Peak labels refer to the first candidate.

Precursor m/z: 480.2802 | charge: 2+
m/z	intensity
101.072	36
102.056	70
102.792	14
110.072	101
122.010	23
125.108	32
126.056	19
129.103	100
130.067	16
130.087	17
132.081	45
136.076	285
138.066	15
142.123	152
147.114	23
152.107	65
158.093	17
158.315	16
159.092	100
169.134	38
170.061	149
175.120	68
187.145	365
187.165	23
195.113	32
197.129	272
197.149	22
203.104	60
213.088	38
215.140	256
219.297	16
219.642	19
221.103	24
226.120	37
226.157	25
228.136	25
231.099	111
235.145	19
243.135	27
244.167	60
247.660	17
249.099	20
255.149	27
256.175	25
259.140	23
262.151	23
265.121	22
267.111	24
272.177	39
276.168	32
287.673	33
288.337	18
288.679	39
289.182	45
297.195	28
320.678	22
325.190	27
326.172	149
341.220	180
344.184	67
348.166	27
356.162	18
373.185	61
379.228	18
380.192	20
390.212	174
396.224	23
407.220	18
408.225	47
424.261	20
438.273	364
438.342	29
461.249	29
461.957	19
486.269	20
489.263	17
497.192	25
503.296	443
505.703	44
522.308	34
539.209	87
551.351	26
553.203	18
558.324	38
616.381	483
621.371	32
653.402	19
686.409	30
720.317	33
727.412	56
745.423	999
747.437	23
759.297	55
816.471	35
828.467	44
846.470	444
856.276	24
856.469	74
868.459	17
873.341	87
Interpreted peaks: 175.120 y(1), 276.168 y(2), 390.212 y(3), 503.296 y(4), 616.381 y(5), 745.423 y(6), 846.470 y(7), 215.140 b(2), 344.184 b(3), 158.093 y(1)-NH3, 259.140 y(2)-NH3, 373.185 y(3)-NH3, 486.269 y(4)-NH3, 727.412 y(6)-H2O, 828.467 y(7)-H2O, 197.129 b(2)-H2O, 326.172 b(3)-H2O, 187.145 a(2), 203.104 int TE-CO, 213.088 int TE-H2O, 228.136 int IN, 231.099 int TE, 243.135 int EI, 341.220 int IIN, 102.056 imm E
Interpretation: LTEIINTR
Confidence: 99%
Next best: n/a
Mods: none
Molecular formula: C41H74N12O14
Calculated mass: 958.5447 Da
Bonds covered: 7 of 7
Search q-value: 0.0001
Protein's organism: Saccharomyces cerevisiae
Precursor neutral mass: 958.546 Da
Residues the ladder does not order: none

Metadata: Species: Saccharomyces cerevisiae. Conditions of this sample: material: mitochondria; method: Orbitrap Exploris 480, DDA positive mode. The proteins underwent trypsin digestion.